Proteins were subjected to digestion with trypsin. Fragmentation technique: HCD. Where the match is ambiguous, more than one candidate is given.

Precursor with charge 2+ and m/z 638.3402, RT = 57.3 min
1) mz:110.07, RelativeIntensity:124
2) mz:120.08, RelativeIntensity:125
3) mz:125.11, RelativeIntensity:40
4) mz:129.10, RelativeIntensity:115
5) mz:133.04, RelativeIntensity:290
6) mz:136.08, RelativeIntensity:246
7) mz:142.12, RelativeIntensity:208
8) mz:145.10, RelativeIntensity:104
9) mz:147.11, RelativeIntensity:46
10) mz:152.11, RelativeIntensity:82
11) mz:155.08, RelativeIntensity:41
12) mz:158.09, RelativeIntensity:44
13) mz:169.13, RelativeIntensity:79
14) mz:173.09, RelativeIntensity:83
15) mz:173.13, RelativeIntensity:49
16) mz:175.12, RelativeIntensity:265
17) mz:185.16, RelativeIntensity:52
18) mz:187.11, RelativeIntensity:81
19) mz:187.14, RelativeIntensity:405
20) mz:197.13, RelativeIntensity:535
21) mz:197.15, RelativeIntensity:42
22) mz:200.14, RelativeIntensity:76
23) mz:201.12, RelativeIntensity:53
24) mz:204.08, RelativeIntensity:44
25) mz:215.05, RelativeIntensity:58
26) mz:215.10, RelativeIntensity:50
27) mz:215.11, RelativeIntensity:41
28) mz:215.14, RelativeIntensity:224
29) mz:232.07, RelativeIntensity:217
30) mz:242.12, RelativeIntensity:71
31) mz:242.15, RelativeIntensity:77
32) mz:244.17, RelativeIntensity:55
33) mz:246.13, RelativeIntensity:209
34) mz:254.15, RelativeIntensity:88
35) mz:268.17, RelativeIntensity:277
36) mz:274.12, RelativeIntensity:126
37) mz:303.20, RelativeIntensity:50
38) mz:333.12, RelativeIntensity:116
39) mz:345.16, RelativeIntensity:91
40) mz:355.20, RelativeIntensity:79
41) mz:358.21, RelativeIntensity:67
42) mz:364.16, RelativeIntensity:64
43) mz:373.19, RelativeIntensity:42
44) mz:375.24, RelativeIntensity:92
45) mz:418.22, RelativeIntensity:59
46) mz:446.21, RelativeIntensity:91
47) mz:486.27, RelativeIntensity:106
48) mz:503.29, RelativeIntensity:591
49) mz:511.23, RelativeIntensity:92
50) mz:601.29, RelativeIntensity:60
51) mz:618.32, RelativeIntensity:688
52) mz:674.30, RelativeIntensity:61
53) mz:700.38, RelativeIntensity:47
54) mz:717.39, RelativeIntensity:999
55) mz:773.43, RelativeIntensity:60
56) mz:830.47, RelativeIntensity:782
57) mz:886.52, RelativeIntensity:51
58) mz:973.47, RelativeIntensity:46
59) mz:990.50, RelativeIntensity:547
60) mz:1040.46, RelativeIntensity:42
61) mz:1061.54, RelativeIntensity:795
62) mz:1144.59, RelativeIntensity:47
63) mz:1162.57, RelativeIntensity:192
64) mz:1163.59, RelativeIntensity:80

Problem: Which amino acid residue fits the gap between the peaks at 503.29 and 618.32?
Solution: Taking the difference yields 115.03, in agreement with aspartate (D), residue mass 115.03.

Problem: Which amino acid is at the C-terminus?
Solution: Arginine (R).

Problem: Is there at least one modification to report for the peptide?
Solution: Yes (carbamidomethylation on C4).

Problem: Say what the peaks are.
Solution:
mz,ion
133.04,imm. C(cam)
145.10,internal TA-CO
158.09,y1-NH3
173.09,internal TA
173.13,internal SL-CO
175.12,y1
187.11,internal VD-CO
187.14,a2
197.13,b2-H2O
201.12,internal SL
204.08,internal AC(cam)-CO
215.10,internal VD
215.14,b2
232.07,internal AC(cam)
246.13,internal C(cam)L-CO
268.17,b3-H2O
274.12,internal C(cam)L
333.12,internal TAC(cam)
345.16,internal AC(cam)L
358.21,y3-NH3
373.19,internal C(cam)LV
375.24,y3
446.21,b4
486.27,y4-NH3
503.29,y4
601.29,y5-NH3
618.32,y5
717.39,y6
830.47,y7
973.47,y8-NH3
990.50,y8
1061.54,y9
1144.59,y10-H2O
1162.57,y10

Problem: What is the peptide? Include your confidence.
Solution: LTAC(cam)LVDQSLR
Reliability: firm, 99%

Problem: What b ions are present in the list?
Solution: b2 and b4.